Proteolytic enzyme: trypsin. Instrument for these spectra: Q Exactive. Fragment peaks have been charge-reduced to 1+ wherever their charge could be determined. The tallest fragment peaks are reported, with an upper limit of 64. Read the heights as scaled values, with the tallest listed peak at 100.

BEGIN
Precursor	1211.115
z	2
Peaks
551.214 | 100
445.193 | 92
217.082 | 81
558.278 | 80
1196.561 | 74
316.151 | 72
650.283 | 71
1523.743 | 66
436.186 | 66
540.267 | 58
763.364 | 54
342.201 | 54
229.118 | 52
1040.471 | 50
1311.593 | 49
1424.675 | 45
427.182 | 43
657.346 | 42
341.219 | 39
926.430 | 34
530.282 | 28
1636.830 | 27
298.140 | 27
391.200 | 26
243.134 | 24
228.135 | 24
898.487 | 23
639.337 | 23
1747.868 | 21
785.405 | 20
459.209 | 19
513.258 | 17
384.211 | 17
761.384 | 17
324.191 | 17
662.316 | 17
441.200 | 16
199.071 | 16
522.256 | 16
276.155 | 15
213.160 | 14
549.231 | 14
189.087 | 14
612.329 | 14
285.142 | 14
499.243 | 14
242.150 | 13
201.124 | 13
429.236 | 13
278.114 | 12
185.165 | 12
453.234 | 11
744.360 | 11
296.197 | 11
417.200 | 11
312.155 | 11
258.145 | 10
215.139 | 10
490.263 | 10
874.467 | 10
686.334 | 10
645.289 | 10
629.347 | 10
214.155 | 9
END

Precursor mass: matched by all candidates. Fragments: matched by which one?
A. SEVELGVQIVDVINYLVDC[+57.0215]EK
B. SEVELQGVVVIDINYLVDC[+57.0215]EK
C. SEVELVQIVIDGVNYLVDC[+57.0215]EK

Choice C, SEVELVQIVIDGVNYLVDC[+57.0215]EK.

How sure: 0.99
Fragment ions:
mz,ion
276.155,y2
436.186,y3
551.214,y4
650.283,y5
763.364,y6
926.430,y7
1040.471,y8
1196.561,y10
1311.593,y11
1424.675,y12
1523.743,y13
1636.830,y14
217.082,b2
316.151,b3
445.193,b4
558.278,b5
657.346,b6
785.405,b7
898.487,b8
258.145,y2-H2O
1747.868,y15-NH3
199.071,b2-H2O
298.140,b3-H2O
427.182,b4-H2O
540.267,b5-H2O
639.337,b6-H2O
189.087,a2
417.200,a4
530.282,a5
629.347,a6
185.165,LV-CO internal
201.124,EV-CO internal
213.160,LV internal
214.155,QI-CO internal
215.139,EL-CO internal
228.135,VQ internal
229.118,EV internal
242.150,QI internal
243.134,EL internal
278.114,NY internal
324.191,VEL-H2O internal
341.219,LVQ internal
342.201,VEL internal
391.200,NYL internal
490.263,VNYL internal